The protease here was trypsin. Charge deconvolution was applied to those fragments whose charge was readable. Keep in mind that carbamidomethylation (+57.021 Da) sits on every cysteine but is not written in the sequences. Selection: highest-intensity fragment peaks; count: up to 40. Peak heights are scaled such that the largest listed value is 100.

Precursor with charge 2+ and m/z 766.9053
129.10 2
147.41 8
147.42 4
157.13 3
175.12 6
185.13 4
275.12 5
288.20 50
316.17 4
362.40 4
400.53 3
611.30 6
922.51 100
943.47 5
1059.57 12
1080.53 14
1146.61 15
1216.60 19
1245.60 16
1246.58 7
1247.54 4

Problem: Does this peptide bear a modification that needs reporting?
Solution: No, nothing to report.

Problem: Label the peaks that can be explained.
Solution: 175.12 y1 +R; 288.20 y2 +L; 922.51 y8; 1059.57 y9 +H; 1146.61 y10 +S; 185.13 b2 +AL; 316.17 b3 +M; 611.30 b6 +ASH; 1245.60 b12; 157.13 a2

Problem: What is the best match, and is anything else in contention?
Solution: ALMASHPAHTIDLR
Conf.: 99%
Alternatives: none found

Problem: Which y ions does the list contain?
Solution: y1, y2, y8, y9 and y10.

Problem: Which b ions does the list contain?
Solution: b2, b3, b6 and b12.

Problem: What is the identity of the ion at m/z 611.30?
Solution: Peak at m/z 611.30, assigned b6: the first 6 residues (ALMASH), charge 1+.